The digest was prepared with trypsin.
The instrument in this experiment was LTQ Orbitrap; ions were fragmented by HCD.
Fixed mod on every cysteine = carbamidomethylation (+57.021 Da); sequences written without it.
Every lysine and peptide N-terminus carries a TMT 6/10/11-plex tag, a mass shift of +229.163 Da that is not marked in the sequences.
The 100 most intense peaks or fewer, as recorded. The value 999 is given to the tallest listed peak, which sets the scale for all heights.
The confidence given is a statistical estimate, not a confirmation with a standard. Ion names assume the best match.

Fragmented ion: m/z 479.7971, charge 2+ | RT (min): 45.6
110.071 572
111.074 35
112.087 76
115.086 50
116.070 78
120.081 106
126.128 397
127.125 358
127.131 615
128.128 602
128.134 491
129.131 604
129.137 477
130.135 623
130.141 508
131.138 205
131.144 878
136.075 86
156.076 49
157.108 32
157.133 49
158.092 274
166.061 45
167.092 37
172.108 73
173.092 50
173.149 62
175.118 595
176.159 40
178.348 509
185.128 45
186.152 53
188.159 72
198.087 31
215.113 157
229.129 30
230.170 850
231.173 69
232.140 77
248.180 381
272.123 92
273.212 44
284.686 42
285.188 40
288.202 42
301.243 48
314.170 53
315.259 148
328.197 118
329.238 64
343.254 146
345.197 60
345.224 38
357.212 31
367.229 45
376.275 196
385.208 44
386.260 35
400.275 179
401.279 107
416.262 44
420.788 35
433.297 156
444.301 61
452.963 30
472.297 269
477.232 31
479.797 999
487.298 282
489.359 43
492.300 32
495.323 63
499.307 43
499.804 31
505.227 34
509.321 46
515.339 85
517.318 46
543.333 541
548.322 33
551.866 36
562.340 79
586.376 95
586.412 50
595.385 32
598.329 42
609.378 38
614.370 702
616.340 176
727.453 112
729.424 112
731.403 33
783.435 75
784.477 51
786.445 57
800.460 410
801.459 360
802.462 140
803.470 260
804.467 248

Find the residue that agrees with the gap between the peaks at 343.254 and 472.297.
Gap 129.043: glutamate (E), residue mass 129.043.

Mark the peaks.
175.12 y1, 232.14 y2, 345.22 y3, 416.26 y4, 487.30 y5, 616.34 y6, 343.25 b1, 472.30 b2, 543.33 b3, 614.37 b4, 727.45 b5, 784.48 b6, 157.11 y1-18, 158.09 y1-17, 215.11 y2-17, 328.20 y3-17, 598.33 y6-18, 315.26 a1, 444.30 a2, 515.34 a3, 586.38 a4, 479.80 precursor^2, 272.12 int(EAA), 385.21 int(EAAL), 112.09 Imm-R-17, 230.17 intact tag, 126.13 tag reporter, 127.13 tag reporter, 127.13 tag reporter, 128.13 tag reporter, 128.13 tag reporter, 129.13 tag reporter, 129.14 tag reporter, 130.14 tag reporter, 130.14 tag reporter, 131.14 tag reporter, 131.14 tag reporter, 231.17 intact tag+i

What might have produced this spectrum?
* LEAALGR (almost certain)

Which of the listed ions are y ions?
y1, y2, y3, y4, y5 and y6.

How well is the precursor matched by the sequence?
Theory gives m/z 479.7978; the error is then -1.4 ppm.